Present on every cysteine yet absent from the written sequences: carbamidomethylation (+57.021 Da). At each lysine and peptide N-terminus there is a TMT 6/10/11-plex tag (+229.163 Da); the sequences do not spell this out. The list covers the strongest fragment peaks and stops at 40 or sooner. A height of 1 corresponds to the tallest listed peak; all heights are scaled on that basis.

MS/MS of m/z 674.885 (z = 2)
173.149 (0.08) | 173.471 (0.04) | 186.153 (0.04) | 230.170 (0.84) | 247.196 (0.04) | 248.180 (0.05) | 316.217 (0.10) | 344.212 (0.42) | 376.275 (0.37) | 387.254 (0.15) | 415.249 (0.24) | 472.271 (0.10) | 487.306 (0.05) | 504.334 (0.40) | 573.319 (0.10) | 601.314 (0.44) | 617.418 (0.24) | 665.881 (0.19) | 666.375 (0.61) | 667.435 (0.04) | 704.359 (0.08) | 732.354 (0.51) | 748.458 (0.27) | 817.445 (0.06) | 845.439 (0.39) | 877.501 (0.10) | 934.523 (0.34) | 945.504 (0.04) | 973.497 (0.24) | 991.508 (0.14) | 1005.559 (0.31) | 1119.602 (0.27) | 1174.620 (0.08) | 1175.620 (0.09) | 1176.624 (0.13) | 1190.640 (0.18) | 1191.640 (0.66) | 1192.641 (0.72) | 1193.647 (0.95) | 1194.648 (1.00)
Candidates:
1) NAGEMIQK (99%)
Mods: only the fixed ones
Calculated monoisotopic mass: 1347.7586 Da
Share of listed intensity explained: 59%
Bonds covered: 7 of 7
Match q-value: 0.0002
From protein: ATP synthase subunit gamma (CTHT_0057740, G0SCM3)
Order taken from the database: none
Annotation: cleaved tag (230.170) | precursor-NH3++ (666.375) | b5 (732.354) | b4 (601.314) | b1 (344.212) | y2 (504.334) | b6 (845.439) | y1 (376.275) | y6 (934.523) | y7 (1005.559) | y4 (748.458) | b7 (973.497) | b2 (415.249) | y3 (617.418) | precursor-H2O++ (665.881) | a2 (387.254) | a4 (573.319) | b3 (472.271) | a1 (316.217) | y5 (877.501) | a5 (704.359) | a6 (817.445) | y2-NH3 (487.306) | a7 (945.504)

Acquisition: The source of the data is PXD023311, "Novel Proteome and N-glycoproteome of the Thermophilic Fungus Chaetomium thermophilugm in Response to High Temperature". Derived from Thermochaetoides thermophila. Recorded for this sample: strain: CGMCC 3.17990; material: mycelium; medium: CCM medium; time: 3 days growth; temperature: 30, 50 and 55 °C mixed in one TMT set; fraction: 3. Proteins were cut into peptides with trypsin. Instrument used: Q Exactive Plus. Fragmentation used: HCD.